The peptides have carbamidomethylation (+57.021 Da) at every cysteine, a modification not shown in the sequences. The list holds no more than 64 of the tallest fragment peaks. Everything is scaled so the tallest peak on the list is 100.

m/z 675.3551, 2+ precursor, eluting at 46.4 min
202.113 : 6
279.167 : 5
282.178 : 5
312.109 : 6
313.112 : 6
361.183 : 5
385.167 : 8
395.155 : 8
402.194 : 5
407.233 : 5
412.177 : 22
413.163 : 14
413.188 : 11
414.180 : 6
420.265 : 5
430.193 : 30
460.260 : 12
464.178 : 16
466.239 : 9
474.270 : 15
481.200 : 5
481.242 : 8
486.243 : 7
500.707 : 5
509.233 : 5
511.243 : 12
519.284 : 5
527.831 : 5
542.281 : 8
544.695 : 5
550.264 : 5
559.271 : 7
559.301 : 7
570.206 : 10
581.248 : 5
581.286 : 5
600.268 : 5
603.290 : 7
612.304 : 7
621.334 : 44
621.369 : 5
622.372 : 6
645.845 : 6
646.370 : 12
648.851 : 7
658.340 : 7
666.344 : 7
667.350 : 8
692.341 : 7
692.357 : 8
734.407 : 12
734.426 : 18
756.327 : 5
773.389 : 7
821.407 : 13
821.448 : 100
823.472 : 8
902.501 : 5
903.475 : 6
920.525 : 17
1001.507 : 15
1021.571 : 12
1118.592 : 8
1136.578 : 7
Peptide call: VNDTVSLFLDAR
Estimated probability: 0.99
Modified residues: none
Theoretical neutral mass: 1348.6987 Da
Error: -2.2 ppm
Intensity explained: 47%
Cleavages seen: 8 of 11
Species: Caulobacter vibrioides
Order not fixed by the main ion series: V1-N2, D10-R12
Annotated peaks:
361.183,y3
412.177,b4-18
413.163,b4-17
430.193,b4
474.270,y4
511.243,b5-18
621.334,y5
666.344,parent-18^2
734.426,y6
821.448,y7
902.501,y8-18
920.525,y8
1021.571,y9
1118.592,y10-18
1136.578,y10

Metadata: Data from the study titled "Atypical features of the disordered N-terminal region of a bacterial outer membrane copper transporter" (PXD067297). Sampled organism(s): Caulobacter vibrioides NA1000. Digestion protease: trypsin. Run on timsTOF Pro.